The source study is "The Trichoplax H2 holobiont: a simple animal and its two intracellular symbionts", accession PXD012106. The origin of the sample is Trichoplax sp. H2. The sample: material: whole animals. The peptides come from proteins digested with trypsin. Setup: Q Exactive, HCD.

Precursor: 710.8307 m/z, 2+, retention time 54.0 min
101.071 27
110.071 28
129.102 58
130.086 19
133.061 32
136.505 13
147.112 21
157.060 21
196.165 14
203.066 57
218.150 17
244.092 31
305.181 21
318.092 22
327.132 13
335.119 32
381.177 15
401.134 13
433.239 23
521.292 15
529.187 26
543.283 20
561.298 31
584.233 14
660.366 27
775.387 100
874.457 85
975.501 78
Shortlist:
1) SDDQTVDVQQSAK (prob. 99%)
Modified residues: none
Mass error: -0.6 ppm
Matched intensity: 76%
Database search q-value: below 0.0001
Protein match: Annexin (TRIADDRAFT_38333, B3S9E5)
Order taken from the database: S1-D2
Peak assignments: {"101.071": "immonium Q", "129.102": "y1-H2O", "130.086": "y1-NH3", "147.112": "y1", "203.066": "b2", "218.150": "y2", "244.092": "internal DQ", "305.181": "y3", "318.092": "b3", "433.239": "y4", "529.187": "b5-H2O", "543.283": "y5-H2O", "561.298": "y5", "660.366": "y6", "775.387": "y7", "874.457": "y8", "975.501": "y9"}